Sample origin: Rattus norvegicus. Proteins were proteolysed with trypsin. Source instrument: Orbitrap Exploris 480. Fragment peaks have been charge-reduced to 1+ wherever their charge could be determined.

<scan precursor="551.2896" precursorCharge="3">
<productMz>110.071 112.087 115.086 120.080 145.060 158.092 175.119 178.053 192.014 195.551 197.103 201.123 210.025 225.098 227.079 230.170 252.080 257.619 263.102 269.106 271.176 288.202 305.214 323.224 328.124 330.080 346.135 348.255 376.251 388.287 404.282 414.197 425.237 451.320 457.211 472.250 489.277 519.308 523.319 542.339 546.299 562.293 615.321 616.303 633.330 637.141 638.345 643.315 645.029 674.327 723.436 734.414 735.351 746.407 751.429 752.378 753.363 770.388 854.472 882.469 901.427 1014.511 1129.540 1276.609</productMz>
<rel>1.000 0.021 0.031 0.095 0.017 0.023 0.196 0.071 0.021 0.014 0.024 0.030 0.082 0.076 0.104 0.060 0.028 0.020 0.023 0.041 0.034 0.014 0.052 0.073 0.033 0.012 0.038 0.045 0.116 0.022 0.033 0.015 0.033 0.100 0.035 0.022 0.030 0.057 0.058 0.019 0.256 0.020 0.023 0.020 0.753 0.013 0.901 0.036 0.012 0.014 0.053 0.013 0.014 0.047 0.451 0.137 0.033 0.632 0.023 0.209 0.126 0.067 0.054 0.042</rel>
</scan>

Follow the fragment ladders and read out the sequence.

The precursor ion at m/z 551.2896 carries charge 3+, so its neutral mass is 1650.847 Da.

Reading from the C-terminal end, the y series starts at water plus a proton (19.018):
y1 175.119: +156.101 = R
y2 288.202: +113.083 = L/I
y4 489.277: +201.075 = possibly N + S
y5 546.299: +57.022 = G
y6 633.330: +87.031 = S
y7 770.388: +137.058 = H
y8 901.427: +131.039 = M
y9 1014.511: +113.084 = L/I
y10 1129.540: +115.029 = D
y11 1276.609: +147.069 = F
Beyond the last y ion, up to the whole peptide (MH+): 375.25 = A with the terminal +304.21

Reading the b ions from the N-terminus, with a proton (1.007) as the start:
b1 376.251: +375.244 = A with the terminal +304.21
b2 523.319: +147.068 = F
b3 638.345: +115.026 = D
b4 751.429: +113.084 = L/I
b5 882.469: +131.040 = M

From these steps alone: (tmtpro)-AFDLMHSG[gap 201.075]LR. L is written for L/I.

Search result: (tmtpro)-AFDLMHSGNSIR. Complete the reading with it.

Gap 201.075 -> NS (201.075)
The peptide's calculated mass is 1650.847 Da.

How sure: 99%
Peak annotations:
- Imm-H, 110.071
- b3, 638.345
- y6, 633.330
- y7, 770.388
- b4, 751.429
- y5, 546.299
- b5, 882.469
- y1, 175.119
- y7-H2O, 752.378
- y8, 901.427
- b1, 376.251
- Imm-F, 120.080
- int HS, 225.098
- y9, 1014.511
- b2, 523.319
- y10, 1129.540
- a4, 723.436
- whole tag, 305.214
- a1, 348.255
- y11, 1276.609
- int MH, 269.106
- int SGNS, 346.135
- y2-NH3, 271.176
- y7-NH3, 753.363
- y4, 489.277
- int SI, 201.123
- int HS-CO, 197.103
- a5, 854.472
- y1-NH3, 158.092
- int FD, 263.102
- y6-H2O, 615.321
- y4-NH3, 472.250
- Imm-R-NH3, 112.087
- y6-NH3, 616.303
- int SG, 145.060
- y2, 288.202